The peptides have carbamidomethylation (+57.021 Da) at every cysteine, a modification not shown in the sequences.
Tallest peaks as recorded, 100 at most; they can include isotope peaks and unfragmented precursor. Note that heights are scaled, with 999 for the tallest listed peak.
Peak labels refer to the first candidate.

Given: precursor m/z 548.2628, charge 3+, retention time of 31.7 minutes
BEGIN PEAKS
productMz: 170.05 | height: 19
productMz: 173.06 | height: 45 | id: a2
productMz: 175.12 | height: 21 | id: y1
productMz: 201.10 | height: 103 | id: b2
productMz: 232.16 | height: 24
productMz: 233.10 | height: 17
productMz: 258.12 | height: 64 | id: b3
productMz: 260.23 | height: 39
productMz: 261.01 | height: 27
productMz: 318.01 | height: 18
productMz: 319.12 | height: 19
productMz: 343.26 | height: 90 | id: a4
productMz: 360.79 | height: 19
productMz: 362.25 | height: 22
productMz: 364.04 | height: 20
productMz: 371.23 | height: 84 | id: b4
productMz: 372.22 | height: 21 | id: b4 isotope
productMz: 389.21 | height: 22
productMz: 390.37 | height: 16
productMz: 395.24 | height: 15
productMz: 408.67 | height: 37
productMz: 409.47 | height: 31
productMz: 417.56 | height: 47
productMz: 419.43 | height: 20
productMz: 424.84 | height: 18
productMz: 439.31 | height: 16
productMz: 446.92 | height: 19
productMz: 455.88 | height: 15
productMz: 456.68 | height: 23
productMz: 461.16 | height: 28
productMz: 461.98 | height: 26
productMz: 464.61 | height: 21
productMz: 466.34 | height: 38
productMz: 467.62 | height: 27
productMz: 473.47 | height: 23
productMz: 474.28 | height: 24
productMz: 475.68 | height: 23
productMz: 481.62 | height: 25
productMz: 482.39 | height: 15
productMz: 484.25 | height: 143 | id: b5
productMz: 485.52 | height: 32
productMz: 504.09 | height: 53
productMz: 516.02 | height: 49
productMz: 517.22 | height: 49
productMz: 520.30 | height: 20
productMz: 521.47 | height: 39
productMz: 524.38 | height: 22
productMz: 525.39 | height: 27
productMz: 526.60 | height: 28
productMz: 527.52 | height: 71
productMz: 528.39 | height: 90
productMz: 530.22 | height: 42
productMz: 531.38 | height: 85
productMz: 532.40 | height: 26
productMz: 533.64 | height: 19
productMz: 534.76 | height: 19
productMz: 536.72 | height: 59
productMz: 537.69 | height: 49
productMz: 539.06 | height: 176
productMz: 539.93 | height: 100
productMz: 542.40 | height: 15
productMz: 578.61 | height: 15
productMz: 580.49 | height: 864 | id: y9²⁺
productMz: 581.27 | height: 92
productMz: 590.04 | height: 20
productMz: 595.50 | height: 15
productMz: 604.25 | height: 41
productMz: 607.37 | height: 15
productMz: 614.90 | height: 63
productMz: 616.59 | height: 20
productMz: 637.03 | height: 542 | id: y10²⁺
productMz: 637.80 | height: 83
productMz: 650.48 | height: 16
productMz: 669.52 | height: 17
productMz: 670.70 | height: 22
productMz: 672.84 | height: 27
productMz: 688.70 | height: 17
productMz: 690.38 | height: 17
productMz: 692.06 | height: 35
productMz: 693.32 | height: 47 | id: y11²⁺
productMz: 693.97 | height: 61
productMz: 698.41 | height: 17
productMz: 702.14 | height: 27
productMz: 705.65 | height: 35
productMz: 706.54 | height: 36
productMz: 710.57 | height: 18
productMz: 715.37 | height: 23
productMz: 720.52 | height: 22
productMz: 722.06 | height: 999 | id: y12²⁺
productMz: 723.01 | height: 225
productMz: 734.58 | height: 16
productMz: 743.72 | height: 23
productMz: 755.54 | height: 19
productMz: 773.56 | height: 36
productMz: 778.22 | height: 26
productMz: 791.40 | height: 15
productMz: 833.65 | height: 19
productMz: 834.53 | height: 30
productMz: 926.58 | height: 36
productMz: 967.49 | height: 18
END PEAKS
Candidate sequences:
#1 AEGLLPEDYVHEDR 0.99
Modified residues: none
Theoretical neutral mass: 1641.7635 Da
Mass error: +1.9 ppm
Matched intensity: 50%
Bonds covered: 5 of 13
Neutral mass: 1641.767 Da
Order not shown by the fragments: A1-E2, P6-D13

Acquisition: The specimen is from Trypanosoma brucei brucei TREU927. Sample conditions: strain: TREU927; material: affinity-purified mitoribosomal small subunit assembly intermediate. Peptides were generated by digestion with trypsin. Acquired on LTQ Orbitrap Elite. Fragment masses are of low resolution, good to about 0.5 m/z.